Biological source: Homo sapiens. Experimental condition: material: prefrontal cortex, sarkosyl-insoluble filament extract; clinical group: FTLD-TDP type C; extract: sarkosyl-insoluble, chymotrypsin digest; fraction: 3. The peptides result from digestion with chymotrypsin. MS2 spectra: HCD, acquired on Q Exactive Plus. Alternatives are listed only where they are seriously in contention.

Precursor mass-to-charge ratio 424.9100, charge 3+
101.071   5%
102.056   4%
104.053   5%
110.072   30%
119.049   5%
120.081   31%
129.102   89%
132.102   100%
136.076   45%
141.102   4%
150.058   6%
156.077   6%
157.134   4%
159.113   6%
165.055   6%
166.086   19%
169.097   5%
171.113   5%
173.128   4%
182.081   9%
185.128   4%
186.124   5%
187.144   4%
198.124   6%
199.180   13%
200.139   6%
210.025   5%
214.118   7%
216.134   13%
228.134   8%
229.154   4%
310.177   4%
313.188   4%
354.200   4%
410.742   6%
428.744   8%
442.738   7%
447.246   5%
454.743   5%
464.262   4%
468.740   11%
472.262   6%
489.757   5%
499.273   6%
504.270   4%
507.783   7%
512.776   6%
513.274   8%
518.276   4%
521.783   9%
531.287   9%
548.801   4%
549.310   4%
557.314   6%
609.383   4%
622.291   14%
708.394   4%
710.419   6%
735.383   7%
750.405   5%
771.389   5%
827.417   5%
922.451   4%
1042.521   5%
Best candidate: KSPSKENIASVL, 0.99
Formula: C55H97N15O19; Precursor error: -0.3 ppm; Bonds covered: 6 of 11; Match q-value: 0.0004; Organism: Homo sapiens; Observed mass: 1271.708 Da; Stretches of unproven order: K1-S2, S4-N7, A9-S10
Interpreted peaks: y1 = 132.10, b2 = 216.13, b10^2 = 521.78, b10-NH3^2 = 513.27, y8-NH3^2 = 428.74, b8^2 = 442.74, y9-NH3^2 = 472.26, b2-H2O = 198.12, b10-H2O^2 = 512.78, b7 = 771.39, imm(E) = 102.06, b3 = 313.19